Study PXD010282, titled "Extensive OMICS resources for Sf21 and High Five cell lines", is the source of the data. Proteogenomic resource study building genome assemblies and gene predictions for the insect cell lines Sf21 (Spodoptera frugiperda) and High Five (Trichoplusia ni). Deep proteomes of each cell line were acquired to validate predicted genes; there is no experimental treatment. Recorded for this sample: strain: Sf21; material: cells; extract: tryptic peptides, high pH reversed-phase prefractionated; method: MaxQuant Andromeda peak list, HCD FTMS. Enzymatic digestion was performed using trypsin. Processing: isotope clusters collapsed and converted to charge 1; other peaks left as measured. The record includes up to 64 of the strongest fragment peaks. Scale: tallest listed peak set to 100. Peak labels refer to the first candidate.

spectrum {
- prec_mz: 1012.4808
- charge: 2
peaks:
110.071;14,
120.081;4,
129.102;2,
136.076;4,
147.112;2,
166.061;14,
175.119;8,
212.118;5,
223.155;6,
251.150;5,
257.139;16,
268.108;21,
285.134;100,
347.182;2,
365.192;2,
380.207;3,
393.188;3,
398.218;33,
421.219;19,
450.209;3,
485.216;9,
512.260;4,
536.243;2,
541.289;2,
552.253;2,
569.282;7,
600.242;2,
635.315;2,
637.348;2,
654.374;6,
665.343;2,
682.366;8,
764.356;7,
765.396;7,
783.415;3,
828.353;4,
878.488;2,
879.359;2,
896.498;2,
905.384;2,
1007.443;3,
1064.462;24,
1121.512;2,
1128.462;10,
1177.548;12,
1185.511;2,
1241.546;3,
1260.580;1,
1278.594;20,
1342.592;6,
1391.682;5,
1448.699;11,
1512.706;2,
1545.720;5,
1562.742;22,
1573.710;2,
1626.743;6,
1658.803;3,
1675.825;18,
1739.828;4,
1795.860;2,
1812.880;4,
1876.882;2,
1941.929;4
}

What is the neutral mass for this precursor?
A neutral mass of 2022.947 Da follows from (m/z − 1.00728) × 2.

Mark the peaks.
110.071 (H immonium); 120.081 (F immonium); 136.076 (Y immonium); 175.119 (y1); 223.155 (int(HI-CO)); 251.150 (int(HI)); 257.139 (a2); 285.134 (b2); 365.192 (int(HIN)); 380.207 (b3-H2O); 398.218 (b3); 421.219 (y3-CH4SO); 485.216 (y3); 512.260 (b4); 536.243 (y4-CH4SO); 541.289 (b10 2+); 552.253 (b5-NH3); 569.282 (b5); 600.242 (y4); 635.315 (y5-CH4SO); 654.374 (a6); 665.343 (b6-NH3); 682.366 (b6); 764.356 (y6-CH4SO); 765.396 (b7-H2O); 783.415 (b7); 828.353 (y6); 878.488 (b8-H2O); 896.498 (b8); 1007.443 (y8-CH4SO); 1064.462 (y9-CH4SO); 1128.462 (y9); 1177.548 (y10-CH4SO); 1241.546 (y10); 1278.594 (y11-CH4SO); 1342.592 (y11); 1391.682 (y12-CH4SO); 1448.699 (y13-CH4SO); 1512.706 (y13); 1562.742 (y14-CH4SO); 1626.743 (y14); 1675.825 (y15-CH4SO); 1739.828 (y15); 1812.880 (y16-CH4SO); 1876.882 (y16)

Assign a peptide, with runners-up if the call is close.
FHINGLTIGQDEVDYM[+15.9949]R
Chance of being right: 99%

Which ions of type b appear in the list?
b2, b3, b4, b5, b6, b7, b8 and b10.